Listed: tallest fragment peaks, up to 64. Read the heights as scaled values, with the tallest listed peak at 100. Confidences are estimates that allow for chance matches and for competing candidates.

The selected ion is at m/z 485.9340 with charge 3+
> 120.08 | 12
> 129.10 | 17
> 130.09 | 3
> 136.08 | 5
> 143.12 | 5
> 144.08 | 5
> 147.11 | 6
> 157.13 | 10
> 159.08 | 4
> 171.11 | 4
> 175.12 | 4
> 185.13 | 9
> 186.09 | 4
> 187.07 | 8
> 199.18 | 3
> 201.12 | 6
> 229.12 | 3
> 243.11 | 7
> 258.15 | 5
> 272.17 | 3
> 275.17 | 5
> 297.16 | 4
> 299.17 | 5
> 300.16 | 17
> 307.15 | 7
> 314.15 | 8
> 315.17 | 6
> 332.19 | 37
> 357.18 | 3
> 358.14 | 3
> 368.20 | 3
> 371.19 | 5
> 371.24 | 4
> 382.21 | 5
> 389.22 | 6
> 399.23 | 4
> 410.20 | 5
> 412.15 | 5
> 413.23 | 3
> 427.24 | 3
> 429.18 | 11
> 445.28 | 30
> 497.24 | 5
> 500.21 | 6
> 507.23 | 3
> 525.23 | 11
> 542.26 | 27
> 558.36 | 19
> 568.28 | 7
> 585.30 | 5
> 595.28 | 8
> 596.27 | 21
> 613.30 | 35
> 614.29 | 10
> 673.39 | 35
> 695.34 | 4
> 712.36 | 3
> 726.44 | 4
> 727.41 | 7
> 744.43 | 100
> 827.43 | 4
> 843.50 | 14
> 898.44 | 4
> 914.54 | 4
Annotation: 744.43 y7 | 332.19 y3 | 673.39 y6 | 613.30 b7 | 445.28 y4 | 542.26 b6 | 596.27 b7-NH3 | 558.36 y5 | 129.10 y1-H2O | 300.16 b3 | 843.50 y8 | 525.23 b6-NH3 | 157.13 a2 | 185.13 b2 | 187.07 int AD | 314.15 int AGNA | 595.28 b7-H2O | 727.41 y7-NH3 | 243.11 int AGN | 201.12 int DI-CO | 147.11 y1 | 315.17 y3-NH3 | 299.17 int IGQ | 410.20 b5-H2O | 371.19 b4 | 275.17 y2 | 143.12 int AV-CO | 585.30 a7 | 258.15 y2-NH3 | 695.34 b8-NH3 | 159.08 int AD-CO | 171.11 int AV | 898.44 b10 | 186.09 int NA | 712.36 b8 | 357.18 int AVAD | 229.12 int DI | 130.09 y1-NH3 | 358.14 int DAGN
Proposed peptides:
- LADAGNAVADIIGQK [99%]
PTMs: none
Molecular formula: C62H106N18O22
Monoisotopic mass: 1454.7729 Da
Explained intensity: 80%
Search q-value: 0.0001
Measured neutral mass: 1454.780 Da
Residues whose order the peaks leave open: L1-A2, G5-N6

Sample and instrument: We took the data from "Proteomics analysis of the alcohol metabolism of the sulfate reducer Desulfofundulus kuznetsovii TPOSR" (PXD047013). The sample analysed here came from Desulfofundulus sp. TPOSR. The sample: strain: TPOSR (DSM 110707); genome: GCF_011393055.1; material: cells; treatment: lactate (20 mM) as electron donor; time: mid-exponential phase. Protease: trypsin. Peptides were fragmented with HCD and the spectra were recorded on Orbitrap Exploris 480.